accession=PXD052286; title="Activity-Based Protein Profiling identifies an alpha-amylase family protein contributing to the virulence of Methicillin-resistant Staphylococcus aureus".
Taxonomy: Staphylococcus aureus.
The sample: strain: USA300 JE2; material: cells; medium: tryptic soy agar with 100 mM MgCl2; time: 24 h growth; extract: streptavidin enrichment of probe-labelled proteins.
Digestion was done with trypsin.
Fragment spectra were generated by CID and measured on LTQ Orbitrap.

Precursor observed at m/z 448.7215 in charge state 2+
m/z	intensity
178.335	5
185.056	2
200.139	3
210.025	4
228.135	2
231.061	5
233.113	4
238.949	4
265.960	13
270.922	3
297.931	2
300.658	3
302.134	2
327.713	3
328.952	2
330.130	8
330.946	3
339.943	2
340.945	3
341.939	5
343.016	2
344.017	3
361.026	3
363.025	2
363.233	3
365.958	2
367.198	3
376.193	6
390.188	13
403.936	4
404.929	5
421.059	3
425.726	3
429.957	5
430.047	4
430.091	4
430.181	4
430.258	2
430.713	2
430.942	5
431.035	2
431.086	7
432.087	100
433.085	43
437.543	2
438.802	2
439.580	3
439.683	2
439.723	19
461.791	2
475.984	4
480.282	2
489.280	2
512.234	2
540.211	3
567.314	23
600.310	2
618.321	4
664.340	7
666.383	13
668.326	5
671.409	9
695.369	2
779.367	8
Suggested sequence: DDVSIYGK
Confidence: 0.99
Modifications: none
Molecular formula: C39H61N9O15
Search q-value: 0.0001
Ion assignments: 231.061 [b2]; 302.134 [a3]; 330.130 [b3]; 367.198 [y3]; 480.282 [y4]; 512.234 [b5-H2O]; 567.314 [y5]; 666.383 [y6]